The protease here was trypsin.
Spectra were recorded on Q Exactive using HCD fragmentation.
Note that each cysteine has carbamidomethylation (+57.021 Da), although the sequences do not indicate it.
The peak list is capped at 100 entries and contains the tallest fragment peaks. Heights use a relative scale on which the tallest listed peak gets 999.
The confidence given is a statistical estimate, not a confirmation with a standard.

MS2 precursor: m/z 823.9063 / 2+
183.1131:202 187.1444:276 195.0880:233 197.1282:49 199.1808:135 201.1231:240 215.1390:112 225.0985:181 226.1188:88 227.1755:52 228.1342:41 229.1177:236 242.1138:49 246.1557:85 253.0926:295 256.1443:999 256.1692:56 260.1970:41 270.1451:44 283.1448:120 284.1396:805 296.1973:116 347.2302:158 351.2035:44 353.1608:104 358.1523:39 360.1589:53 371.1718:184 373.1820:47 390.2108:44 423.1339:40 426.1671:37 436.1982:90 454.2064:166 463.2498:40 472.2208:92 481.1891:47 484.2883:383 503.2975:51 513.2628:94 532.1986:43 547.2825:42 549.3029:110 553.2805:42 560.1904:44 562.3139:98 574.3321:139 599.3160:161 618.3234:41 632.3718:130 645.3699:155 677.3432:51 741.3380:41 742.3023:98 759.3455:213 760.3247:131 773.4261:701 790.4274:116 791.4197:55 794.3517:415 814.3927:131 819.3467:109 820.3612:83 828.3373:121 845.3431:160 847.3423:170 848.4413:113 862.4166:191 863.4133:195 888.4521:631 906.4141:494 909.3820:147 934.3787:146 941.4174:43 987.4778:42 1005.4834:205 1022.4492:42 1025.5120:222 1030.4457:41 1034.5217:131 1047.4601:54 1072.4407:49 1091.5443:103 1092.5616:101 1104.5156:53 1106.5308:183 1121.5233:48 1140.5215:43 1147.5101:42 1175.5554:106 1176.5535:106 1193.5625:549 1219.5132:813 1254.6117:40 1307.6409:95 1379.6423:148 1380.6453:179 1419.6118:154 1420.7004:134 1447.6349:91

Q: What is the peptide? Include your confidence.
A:
#1 GIPWSTVFCDHSLK (confidence 99%)

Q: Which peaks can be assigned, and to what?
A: 260.20 (y_2), 347.23 (y_3), 353.16 (int PWS-H2O), 371.17 (int PWS), 423.13 (int FCD), 472.22 (int PWST), 484.29 (y_4), 560.19 (int FCDH), 599.32 (y_5), 741.34 (y_6-H2O), 759.35 (y_6), 906.41 (y_7), 987.48 (y_8-H2O), 1005.48 (y_8), 1106.53 (y_9), 1175.56 (y_10-H2O), 1176.55 (y_10-H2O isotope), 1193.56 (y_10), 1379.64 (y_11), 1380.65 (y_11 isotope)
Likely also present: FYDMRDLYDPMHDGAAALAGSR, 3+, precursor 824.70. Ions: 390.21 (y_4), 426.17 (b_3), 503.30 (y_5), 574.33 (y_6), 645.37 (y_7), 773.43 (y_9), 828.34 (b_6), 888.45 (y_10), 941.42 (b_7), 1025.51 (y_11), 1219.51 (b_9)